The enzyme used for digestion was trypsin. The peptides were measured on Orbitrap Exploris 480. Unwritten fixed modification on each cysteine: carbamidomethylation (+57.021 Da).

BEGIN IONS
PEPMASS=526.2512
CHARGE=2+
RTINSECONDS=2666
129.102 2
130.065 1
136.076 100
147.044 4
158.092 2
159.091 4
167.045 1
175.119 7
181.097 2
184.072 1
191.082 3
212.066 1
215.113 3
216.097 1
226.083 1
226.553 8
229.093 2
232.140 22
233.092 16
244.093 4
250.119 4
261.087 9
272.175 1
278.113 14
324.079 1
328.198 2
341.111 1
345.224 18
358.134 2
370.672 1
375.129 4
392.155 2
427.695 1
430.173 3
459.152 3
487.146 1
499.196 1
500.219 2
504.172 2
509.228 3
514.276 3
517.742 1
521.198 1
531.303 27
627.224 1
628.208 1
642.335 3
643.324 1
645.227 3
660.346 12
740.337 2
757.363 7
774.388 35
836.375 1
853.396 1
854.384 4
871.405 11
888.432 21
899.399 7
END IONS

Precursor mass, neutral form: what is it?
The expression (m/z − 1.00728) × 2 evaluates to 1050.488 Da.

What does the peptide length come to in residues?
8 residues in total.

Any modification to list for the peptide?
No, there is none to report.

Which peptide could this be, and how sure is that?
{"YNNEWLGR": "firm"}

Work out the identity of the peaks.
Imm-Y at 136.076 | y6 at 774.388 | y4 at 531.303 | y2 at 232.140 | y7 at 888.432 | y3 at 345.224 | b2 at 278.113 | y5 at 660.346 | y7-17 at 871.405 | b2-17 at 261.087 | y1 at 175.119 | y6-17 at 757.363 | Imm-W at 159.091 | a2 at 250.119 | internal NE at 244.093 | b3-17 at 375.129 | y2-17 at 215.113 | y4-17 at 514.276 | y5-18 at 642.335 | internal NEW at 430.173 | internal NN at 229.093 | b3 at 392.155 | y3-17 at 328.198 | y1-17 at 158.092 | b4-17 at 504.172 | internal NNE at 358.134 | internal NE-28 at 216.097 | internal NE-18 at 226.083 | y5-17 at 643.324 | precursor-17^2+ at 517.742 | b4 at 521.198

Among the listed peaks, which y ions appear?
y1, y2, y3, y4, y5, y6 and y7.